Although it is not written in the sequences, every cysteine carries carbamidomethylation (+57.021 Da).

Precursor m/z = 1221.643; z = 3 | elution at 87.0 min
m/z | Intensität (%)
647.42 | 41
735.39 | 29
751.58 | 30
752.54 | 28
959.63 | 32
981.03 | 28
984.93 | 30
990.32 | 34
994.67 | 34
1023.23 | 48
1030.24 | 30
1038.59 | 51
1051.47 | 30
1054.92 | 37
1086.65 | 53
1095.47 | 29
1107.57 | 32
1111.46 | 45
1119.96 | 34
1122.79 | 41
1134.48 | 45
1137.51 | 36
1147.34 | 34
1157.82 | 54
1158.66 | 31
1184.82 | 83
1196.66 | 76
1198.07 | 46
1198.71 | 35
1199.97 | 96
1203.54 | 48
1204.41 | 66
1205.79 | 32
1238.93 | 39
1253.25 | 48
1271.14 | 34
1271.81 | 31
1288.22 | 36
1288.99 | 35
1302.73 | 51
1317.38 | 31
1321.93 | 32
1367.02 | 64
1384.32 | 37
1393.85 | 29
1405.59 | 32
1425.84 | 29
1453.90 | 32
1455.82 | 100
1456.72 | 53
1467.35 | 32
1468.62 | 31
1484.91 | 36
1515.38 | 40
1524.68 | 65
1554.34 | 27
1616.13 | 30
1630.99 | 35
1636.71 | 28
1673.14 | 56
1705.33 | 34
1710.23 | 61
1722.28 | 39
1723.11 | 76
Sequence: MLFFVDTANIDEIREANELGILAGVTTN[Deamidated]PSLVAK, 0.35; MLFFVDTANIDEIREANELGILAGVTTNPSLVAK via the M+1 peak, 0.35
Measured neutral mass: 3661.907 Da
Ion assignments (first sequence): y10 (1030.24); y13 (1271.81); y23²⁺ (1198.71); y27²⁺ (1405.59); y28²⁺ (1455.82); y31²⁺ (1636.71); y32²⁺ (1710.23); b18²⁺ (1054.92); b19²⁺ (1111.46); b21²⁺ (1196.66); b22²⁺ (1253.25); b24²⁺ (1317.38); b25²⁺ (1367.02); b6-H2O (735.39)

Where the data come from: Source species: Bacillus subtilis subsp. subtilis str. 168. Experimental condition: strain: 168 trp+; material: cells (intracellular proteins); extract: Lys-C digest; method: LTQ Orbitrap Elite, CID. Ions fragmented via CID. Fragment m/z values are accurate only to about 0.5.